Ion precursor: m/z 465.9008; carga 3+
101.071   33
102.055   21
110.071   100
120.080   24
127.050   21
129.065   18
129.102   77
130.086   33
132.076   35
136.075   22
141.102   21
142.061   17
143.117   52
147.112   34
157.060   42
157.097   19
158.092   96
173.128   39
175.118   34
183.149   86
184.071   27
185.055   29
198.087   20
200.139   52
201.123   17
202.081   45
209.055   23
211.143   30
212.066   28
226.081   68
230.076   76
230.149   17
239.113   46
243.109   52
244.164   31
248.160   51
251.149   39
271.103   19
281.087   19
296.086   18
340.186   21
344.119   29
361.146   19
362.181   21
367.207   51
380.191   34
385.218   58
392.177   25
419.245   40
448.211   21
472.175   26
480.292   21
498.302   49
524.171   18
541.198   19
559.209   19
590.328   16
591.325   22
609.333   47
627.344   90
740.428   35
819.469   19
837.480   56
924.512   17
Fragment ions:
y(1) 147.11
y(2) 248.16
y(3) 385.22
y(4) 498.30
y(5) 627.34
y(6) 740.43
y(7) 837.48
y(7)(2+) 419.25
y(8) 924.51
b(2) 230.08
b(3) 344.12
b(4) 472.18
b(5) 559.21
y(1)-18 129.10
y(1)-17 130.09
y(2)-18 230.15
y(3)-18 367.21
y(4)-18 480.29
y(5)-18 609.33
y(7)-18 819.47
b(2)-18 212.07
b(5)-18 541.20
a(2) 202.08
int PI-28 183.15
int PI 211.14
int HT 239.11
int NQ 243.11
int LH 251.15
int PIE 340.19
int ELH-18 362.18
int ELH 380.19
int PIELH 590.33
imm(Q) 101.07
imm(E) 102.06
imm(H) 110.07
Proposed peptide: [+57.0215]-GDNQSPIELHTK (prob. 70%)

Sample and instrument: Protein cleavage by trypsin. For these spectra the fragmentation method was HCD.